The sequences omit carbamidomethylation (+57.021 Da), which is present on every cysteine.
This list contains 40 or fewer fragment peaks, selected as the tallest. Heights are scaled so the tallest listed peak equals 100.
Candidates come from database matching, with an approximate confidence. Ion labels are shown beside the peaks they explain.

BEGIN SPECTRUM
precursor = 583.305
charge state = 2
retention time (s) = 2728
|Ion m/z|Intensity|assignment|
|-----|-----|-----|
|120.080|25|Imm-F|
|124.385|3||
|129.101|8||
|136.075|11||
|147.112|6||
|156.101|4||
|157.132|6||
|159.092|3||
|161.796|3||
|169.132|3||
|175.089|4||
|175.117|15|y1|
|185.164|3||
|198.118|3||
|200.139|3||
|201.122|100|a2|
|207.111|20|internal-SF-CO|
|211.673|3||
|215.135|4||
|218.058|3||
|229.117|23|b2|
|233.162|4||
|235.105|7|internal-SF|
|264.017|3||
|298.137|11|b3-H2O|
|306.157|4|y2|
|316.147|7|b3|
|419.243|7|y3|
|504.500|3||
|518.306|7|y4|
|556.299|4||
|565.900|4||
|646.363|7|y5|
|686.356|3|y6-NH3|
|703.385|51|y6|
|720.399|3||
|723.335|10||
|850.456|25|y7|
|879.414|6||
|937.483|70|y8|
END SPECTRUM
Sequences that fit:
- DISFGQVLMR (0.99)
Modifications: none
Chemical formula: C51H84N14O15S
Bond coverage: 8 of 9
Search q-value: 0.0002
Neutral mass: 1164.595 Da

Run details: The digestion used trypsin. Mass spectrometer Orbitrap Exploris 480, fragmentation HCD.